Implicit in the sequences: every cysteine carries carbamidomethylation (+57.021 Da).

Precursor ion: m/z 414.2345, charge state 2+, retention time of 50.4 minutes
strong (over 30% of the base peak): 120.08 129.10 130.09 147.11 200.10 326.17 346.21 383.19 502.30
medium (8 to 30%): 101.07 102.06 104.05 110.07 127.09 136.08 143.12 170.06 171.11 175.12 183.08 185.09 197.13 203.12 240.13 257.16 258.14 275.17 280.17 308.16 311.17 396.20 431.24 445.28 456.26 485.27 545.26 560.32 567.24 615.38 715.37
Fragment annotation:
- 147.11: y1 +K
- 275.17: y2 +Q
- 346.21: y3 +A
- 445.28: y4 +V
- 502.30: y5 +G
- 615.38: y6 +L
- 326.17: b3 +(pyro)-QTL
- 383.19: b4 +G
- 129.10: y1-H2O
- 130.09: y1-NH3
- 257.16: y2-H2O
- 258.14: y2-NH3
- 485.27: y5-NH3
- 308.16: b3-H2O
- 185.09: a2
- 143.12: int LG-CO
- 171.11: int LG
- 200.10: int AQ
- 101.07: immonium Q
Likeliest peptide: (pyro)-QTLGVAQK
Confidence in the match: very high
Elemental formula: C36H62N10O12
Calculated mass: 826.4549 Da
Precursor error: -0.5 ppm
Bonds covered: 6 of 7
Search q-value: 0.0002
Organism: Mus musculus
Observed mass: 826.454 Da

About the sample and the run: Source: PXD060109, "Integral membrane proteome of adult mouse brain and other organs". Taxon: Mus musculus. Experimental condition: genotype: wild type; material: bladder; extract: integral membrane fraction (carbonate-extracted); time: adult. The peptides result from digestion with trypsin.